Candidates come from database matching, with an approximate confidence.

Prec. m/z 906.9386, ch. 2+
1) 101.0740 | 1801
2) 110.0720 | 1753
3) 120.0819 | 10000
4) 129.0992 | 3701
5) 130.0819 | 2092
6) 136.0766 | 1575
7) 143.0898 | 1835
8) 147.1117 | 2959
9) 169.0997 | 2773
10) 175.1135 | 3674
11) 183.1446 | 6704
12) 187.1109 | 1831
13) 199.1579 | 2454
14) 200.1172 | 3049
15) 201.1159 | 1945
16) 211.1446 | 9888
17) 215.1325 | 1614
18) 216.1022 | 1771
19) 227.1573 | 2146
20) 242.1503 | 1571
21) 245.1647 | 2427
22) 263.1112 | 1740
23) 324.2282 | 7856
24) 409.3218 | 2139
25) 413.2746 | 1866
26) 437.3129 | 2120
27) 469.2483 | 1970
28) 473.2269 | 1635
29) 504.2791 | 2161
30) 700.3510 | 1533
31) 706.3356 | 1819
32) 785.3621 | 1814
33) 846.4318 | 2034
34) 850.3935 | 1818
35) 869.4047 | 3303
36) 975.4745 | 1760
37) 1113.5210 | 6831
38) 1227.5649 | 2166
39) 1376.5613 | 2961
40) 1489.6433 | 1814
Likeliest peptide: LPILC[Methylthio]NPFYSDLTDR (99%)
Calculated mass: 1811.8586 Da | Precursor error: +2.2 ppm | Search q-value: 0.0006
Fragment ions: 120.0819: immonium F, 136.0766: immonium Y, 211.1446: b2, 324.2282: b3, 437.3129: b4, 473.2269: PILC[Methylthio] internal, 504.2791: y4, 700.3510: b6, 706.3356: y6, 850.3935: y14²⁺, 869.4047: y7, 1113.5210: y9, 1227.5649: y10, 1376.5613: y11, 1489.6433: y12

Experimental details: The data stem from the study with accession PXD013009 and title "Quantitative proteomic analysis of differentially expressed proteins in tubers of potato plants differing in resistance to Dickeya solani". Source organism: Solanum tuberosum. The study compares tuber proteomes of potato cultivars and diploid Solanum hybrid clones that are highly resistant or susceptible to the soft-rot bacterium Dickeya solani. Tubers were wounded and inoculated with bacteria, mock-inoculated with water, or left intact, and sampled 8 hours later for label-free proteomics. The sample: material: tuber tissue. The proteins were cleaved with trypsin. The spectra were recorded on Q Exactive.